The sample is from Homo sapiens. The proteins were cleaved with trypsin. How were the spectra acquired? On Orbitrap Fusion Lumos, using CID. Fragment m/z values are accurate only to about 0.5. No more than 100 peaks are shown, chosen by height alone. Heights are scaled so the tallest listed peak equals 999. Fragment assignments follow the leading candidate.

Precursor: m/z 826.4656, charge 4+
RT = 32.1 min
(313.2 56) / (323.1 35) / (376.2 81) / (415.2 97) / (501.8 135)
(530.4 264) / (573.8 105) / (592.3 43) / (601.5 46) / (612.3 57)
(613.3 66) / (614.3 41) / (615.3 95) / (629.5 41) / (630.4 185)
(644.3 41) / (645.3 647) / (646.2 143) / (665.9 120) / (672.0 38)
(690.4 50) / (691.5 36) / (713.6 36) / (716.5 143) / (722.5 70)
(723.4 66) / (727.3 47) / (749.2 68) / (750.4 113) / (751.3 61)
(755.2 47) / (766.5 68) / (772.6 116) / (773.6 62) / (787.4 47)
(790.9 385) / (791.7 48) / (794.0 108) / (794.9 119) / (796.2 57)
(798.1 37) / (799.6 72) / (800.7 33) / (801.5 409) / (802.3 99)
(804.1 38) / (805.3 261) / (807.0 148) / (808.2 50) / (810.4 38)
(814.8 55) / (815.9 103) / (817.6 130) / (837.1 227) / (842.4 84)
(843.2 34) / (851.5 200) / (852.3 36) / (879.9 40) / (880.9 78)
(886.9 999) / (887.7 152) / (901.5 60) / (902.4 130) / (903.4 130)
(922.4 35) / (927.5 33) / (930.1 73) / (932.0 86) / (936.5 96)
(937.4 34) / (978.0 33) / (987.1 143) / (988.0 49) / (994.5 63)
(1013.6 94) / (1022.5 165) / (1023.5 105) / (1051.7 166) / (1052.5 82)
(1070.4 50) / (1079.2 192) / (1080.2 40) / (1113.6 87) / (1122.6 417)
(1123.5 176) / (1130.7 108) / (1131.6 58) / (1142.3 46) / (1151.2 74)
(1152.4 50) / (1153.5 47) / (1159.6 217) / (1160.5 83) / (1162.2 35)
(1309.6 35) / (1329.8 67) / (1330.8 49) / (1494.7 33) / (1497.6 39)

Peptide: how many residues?
Length: 27 residues.

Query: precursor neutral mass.
The value is 3301.833 Da, the product of (m/z − 1.00728) and 4.

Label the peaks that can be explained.
m/z 886.9: y14 2+ or b23 3+
m/z 645.3: y4
m/z 1122.6: b21 2+
m/z 801.5: y12 2+
m/z 530.4: y3-H2O or y6 2+
m/z 837.1: y13 2+
m/z 851.5: b15 2+
m/z 1079.2: b20 2+
m/z 1051.7: y18 2+
m/z 1022.5: b19 2+
m/z 807.0: b14-H2O 2+
m/z 987.1: b18 2+
m/z 716.5: y10 2+
m/z 646.2: y4 13C
m/z 501.8: y5 2+
m/z 902.4: a6
m/z 665.9: y9 2+
m/z 1130.7: b8 or y20 2+
m/z 573.8: y7 2+
m/z 815.9: b14 2+
m/z 936.5: b17 2+
m/z 1013.6: b19-H2O 2+
m/z 1113.6: b8-NH3 or b21-H2O 2+
m/z 842.4: b15-H2O 2+
m/z 376.2: y1
m/z 1151.2: b22 2+
m/z 930.1: y15 2+
m/z 799.6: b5
m/z 766.5: b13 2+
m/z 1329.8: b23 2+
m/z 994.5: y16 2+
m/z 800.7: b5 13C

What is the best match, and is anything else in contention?
#1 TK(tmt)PQDMISAGGESVAGITAISGK(tmt)PGDK(tmt) [very high]

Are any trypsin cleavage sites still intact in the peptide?
None present.

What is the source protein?
Calpastatin (CAST, P20810), residues 101 to 127.